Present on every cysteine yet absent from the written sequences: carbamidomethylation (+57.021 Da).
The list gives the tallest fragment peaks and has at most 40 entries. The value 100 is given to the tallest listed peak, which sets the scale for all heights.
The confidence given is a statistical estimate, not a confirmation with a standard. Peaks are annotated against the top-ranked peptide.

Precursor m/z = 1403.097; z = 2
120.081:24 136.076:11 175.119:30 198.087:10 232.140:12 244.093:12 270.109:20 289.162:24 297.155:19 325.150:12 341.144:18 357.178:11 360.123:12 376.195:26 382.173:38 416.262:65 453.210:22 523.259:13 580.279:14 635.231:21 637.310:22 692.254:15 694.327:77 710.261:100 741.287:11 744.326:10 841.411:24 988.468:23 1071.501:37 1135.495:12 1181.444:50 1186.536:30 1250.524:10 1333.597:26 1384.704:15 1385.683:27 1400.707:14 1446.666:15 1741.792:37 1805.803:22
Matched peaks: 694.327: y8, 382.173: b5-H2O, 1071.501: y11-CH4SO, 1186.536: y12-CH4SO, 175.119: y1, 1333.597: y13-CH4SO, 376.195: y4, 841.411: y9, 289.162: y3, 120.081: F immonium, 988.468: y10, 453.210: b6-H2O, 1805.803: y17-CH4SO, 637.310: y7, 580.279: y6, 523.259: y5, 325.150: b4-H2O, 244.093: b3, 1135.495: y11, 360.123: internal PM(+15.99)D, 232.140: y2, 744.326: b9-H2O, 1250.524: y12
ID: EGGVGASGFSSPM(+15.99)DLFDM(+15.99)FFGGGFSGGR - high
Modified residues: oxidation on M13 and oxidation on M18; Elemental formula: C123H173N31O41S2; Calculated mass: 2804.1847 Da; Share of listed intensity explained: 54%; Cleavages seen: 13 of 27; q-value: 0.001

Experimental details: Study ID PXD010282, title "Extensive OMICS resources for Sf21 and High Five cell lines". Species listed for the study: Spodoptera frugiperda and Trichoplusia ni. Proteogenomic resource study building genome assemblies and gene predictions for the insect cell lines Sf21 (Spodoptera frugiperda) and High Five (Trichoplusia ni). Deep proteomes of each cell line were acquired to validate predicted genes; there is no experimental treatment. Sample conditions: strain: Sf21; material: cells; extract: tryptic peptides, high pH reversed-phase prefractionated; method: MaxQuant Andromeda peak list, HCD FTMS. Digested with trypsin. Fragments with a clear isotope pattern were recalculated as singly charged ions.